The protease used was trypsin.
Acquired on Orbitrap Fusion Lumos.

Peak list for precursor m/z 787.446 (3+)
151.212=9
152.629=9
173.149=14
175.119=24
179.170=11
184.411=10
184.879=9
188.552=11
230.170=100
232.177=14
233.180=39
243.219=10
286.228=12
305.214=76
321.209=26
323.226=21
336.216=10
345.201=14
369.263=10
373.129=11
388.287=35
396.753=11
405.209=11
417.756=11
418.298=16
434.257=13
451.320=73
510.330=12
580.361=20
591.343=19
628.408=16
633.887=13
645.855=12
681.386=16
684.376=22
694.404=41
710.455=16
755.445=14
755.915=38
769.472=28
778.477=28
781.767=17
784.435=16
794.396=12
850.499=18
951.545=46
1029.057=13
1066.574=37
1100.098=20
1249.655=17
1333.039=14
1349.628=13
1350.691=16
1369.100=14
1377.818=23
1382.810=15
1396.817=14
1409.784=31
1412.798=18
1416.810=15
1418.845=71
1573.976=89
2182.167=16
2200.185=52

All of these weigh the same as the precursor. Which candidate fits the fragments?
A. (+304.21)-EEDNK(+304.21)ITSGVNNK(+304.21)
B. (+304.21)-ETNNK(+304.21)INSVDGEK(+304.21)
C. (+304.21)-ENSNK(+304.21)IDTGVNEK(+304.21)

Best fit: C
The b and y ion matches total 3 for A, 4 for B and 11 for C.

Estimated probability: 99%
What each peak is:
451.32  y1 +K(+304.21)
580.36  y2 +E
694.40  y3 +N
850.50  y5 +GV
951.55  y6 +T
1066.57  y7 +D
434.26  b1 +(+304.21)-E
591.34  b5++
1409.78  b7 +ID
755.92  b8++ +T
784.44  b9++ +G
781.77  prec-NH3+++
305.21  cleaved tag